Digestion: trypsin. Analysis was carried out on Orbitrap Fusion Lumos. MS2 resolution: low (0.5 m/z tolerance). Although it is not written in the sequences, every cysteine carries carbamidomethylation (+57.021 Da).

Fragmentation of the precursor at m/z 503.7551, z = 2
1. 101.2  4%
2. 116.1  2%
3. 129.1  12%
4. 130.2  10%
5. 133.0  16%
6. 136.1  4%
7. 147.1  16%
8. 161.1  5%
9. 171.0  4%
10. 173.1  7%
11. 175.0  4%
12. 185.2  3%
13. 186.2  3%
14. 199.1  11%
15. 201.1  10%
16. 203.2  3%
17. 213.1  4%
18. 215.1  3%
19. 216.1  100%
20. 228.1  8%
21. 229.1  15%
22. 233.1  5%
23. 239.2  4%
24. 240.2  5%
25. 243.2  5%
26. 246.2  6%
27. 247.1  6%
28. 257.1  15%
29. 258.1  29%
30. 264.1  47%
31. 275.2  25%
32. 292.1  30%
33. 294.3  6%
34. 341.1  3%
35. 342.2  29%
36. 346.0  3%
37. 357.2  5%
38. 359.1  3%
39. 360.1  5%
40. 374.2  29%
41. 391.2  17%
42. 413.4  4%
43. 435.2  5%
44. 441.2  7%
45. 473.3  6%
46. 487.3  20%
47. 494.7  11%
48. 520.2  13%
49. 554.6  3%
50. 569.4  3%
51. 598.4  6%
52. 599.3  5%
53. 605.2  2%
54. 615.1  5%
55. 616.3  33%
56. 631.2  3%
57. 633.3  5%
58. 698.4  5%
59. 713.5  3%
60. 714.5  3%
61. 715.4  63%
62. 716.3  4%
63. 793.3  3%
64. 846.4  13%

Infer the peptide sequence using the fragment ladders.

The 2+ precursor ion, m/z 503.7551, has neutral mass 1005.496 Da.

y-ion ladder, read starting at the C-terminus, from H2O plus a proton (19.018):
y1 147.1: +128.1 = K/Q
y2 275.2: +128.1 = K/Q
y3 374.2: +99.0 = V
y4 487.3: +113.1 = L/I
y5 616.3: +129.0 = E
y6 715.4: +99.1 = V
y7 846.4: +131.0 = M
Going from the last y ion to the whole peptide (MH+): 160.1 = C(+57.02)

Here is the b series, read from the N-terminus and starting from a proton (1.007):
b2 292.1: +291.1 = tentatively C(+57.02) + M, or K/Q + Y, order unknown
b3 391.2: +99.1 = V
b4 520.2: +129.0 = E
b5 633.3: +113.1 = L/I
Last b ion to MH+ minus water: 355.2 = a stretch of undetermined residues

Matched peptide: CMVEIVQK. Calculated mass: 1005.499 Da. These steps cannot tell L from I or K from Q.

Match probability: 0.99
Peak assignments: 129.1: y1-H2O+; 133.0: a1+; 147.1: y1+; 257.1: y2-H2O+; 258.1: y2-NH3+; 264.1: a2+; 275.2: y2+; 292.1: b2+; 374.2: y3+; 391.2: b3+; 487.3: y4+; 494.7: precursor-H2O++; 520.2: b4+; 598.4: y5-H2O+; 616.3: y5+; 633.3: b5+; 698.4: y6-NH3+; 715.4: y6+; 716.3: y6+ isotope; 846.4: y7+